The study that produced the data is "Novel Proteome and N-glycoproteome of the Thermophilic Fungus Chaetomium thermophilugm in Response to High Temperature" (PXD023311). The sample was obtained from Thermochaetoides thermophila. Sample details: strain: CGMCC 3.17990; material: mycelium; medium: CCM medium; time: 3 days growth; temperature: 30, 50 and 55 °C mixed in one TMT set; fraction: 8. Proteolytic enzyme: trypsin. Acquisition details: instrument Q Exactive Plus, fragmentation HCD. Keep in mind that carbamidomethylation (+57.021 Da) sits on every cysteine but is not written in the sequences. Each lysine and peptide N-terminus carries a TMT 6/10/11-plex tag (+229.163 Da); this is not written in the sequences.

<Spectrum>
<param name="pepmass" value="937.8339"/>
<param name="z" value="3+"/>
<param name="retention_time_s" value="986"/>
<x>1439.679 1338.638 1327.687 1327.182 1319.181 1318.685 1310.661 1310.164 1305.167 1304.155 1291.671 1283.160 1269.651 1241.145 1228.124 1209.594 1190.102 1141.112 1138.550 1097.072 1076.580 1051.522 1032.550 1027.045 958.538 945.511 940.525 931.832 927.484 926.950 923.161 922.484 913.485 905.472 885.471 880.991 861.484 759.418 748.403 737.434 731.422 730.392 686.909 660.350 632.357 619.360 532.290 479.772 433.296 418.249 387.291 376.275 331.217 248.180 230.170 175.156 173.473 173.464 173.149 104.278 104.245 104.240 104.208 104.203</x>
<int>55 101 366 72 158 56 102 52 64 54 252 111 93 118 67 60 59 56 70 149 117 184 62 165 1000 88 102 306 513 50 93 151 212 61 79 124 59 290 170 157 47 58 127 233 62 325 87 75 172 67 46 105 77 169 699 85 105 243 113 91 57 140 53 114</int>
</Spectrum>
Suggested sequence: no confident match
Measured neutral mass: 2810.480 Da